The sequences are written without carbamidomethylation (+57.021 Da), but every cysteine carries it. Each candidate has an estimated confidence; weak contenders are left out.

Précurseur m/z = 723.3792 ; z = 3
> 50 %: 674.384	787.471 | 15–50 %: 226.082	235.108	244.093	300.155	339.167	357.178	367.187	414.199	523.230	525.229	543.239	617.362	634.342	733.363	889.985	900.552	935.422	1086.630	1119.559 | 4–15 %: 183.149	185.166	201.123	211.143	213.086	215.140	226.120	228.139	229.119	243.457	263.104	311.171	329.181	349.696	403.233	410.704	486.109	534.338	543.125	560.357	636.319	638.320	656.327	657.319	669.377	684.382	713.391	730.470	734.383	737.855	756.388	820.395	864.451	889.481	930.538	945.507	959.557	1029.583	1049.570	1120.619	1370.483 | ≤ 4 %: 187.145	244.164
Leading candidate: DFQPVLHLVALN[Deamidated]SPLSGGM[Oxidation]R
Posterior probability: 90%
Theoretical neutral mass: 2167.1096 Da
Mass error: +2.9 ppm
Explained intensity: 27%
Bonds covered: 9 of 19
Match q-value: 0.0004
Organism: Homo sapiens
Measured neutral mass: 2167.116 Da
Fragment matches: 523.230: y(5); 636.319: y(6) +L; 733.363: y(7) +P; 367.187: y(7)++; 820.395: y(8) +S; 410.704: y(8)++; 935.422: y(9) +N[Deamidated]; 1119.559: y(11) +AL; 889.481: y(17)++; 263.104: b(2) +DF; 1049.570: b(9); 1120.619: b(10) +A; 617.362: b(11)++ +L; 235.108: a(2); 300.155: int. ALN[Deamidated]; 560.357: int. PVLHL; 889.985: y(17)++ 13C

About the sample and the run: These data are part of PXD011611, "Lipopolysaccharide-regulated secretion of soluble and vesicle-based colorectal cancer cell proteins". Species: Homo sapiens. Sample details: health: colorectal cancer. Digestion was done with trypsin. Instrument = Q Exactive; fragmentation = HCD.